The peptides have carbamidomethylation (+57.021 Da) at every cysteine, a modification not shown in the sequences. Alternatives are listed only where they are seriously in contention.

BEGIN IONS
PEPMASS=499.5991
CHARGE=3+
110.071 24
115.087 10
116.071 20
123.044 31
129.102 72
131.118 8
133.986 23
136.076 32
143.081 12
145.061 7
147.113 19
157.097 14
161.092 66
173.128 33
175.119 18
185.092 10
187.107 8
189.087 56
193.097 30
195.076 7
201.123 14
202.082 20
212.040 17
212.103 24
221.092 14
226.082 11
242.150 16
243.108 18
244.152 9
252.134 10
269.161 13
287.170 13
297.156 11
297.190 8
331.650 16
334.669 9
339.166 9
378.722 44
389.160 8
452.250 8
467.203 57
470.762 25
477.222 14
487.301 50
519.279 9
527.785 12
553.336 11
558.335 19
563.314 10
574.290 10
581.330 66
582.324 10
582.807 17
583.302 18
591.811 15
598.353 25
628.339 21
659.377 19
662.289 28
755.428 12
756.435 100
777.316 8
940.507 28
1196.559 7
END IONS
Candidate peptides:
1. GGSLQNPSPTAPSRK [almost certain, 99%]
PTMs: none
Molecular formula: C62H105N21O22
Calculated monoisotopic mass: 1495.7743 Da
Neutral mass: 1495.775 Da
Peak annotations:
129.102 y1-H2O
147.113 y1
202.082 b3
244.152 y4++
297.156 b4-H2O
378.722 y7++
470.762 y9++
487.301 y4
519.279 y10-NH3++
527.785 y10++
558.335 y5
582.807 y11-H2O++
583.302 y11-NH3++
591.811 y11++
659.377 y6
756.435 y7
940.507 y9

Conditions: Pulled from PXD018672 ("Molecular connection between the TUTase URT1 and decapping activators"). The sample originates from Arabidopsis thaliana. The protease used was trypsin.